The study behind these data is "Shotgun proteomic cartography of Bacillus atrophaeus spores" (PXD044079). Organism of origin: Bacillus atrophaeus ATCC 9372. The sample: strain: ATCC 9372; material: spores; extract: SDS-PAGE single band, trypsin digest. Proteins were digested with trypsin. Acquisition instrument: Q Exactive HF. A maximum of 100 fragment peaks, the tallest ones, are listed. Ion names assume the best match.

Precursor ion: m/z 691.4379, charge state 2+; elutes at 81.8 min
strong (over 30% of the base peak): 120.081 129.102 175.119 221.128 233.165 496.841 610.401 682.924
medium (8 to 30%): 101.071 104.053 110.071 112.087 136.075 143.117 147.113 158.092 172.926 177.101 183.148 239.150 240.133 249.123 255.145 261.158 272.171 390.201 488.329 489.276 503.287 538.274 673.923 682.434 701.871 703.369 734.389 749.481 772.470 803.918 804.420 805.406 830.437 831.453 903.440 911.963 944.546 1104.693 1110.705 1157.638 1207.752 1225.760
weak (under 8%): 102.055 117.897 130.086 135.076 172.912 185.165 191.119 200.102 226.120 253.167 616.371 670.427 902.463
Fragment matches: 175.119 = y(1)+ +R, 272.171 = y(2)+ +P, 610.401 = y(5)+ +PLK, 496.841 = y(8)++ +LLR, 261.158 = b(2)+ +FL, 390.201 = b(3)+ +E, 503.287 = b(4)+ +L, 616.371 = b(5)+ +L, 772.470 = b(6)+ +R, 1110.705 = b(9)+ +PLK, 1207.752 = b(10)+ +P, 158.092 = y(1)-NH3+, 255.145 = y(2)-NH3+, 749.481 = y(6)-NH3+, 488.329 = y(8)-NH3++, 1104.693 = y(9)-NH3+, 233.165 = a(2)+, 682.434 = precursor-H2O++, 682.924 = precursor-NH3++, 102.055 = E immonium, 112.087 = R-NH3 immonium, 120.081 = F immonium
Candidate: FLELLRPLKPR
Reliability: 99%
PTMs: none
Formula: C66H112N18O14
Matched intensity: 48%
Bonds covered: 7 of 10
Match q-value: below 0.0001
Protein's organism: Bacillus atrophaeus
Measured neutral mass: 1380.861 Da
Order not shown by the fragments: F1-L2, P7-K9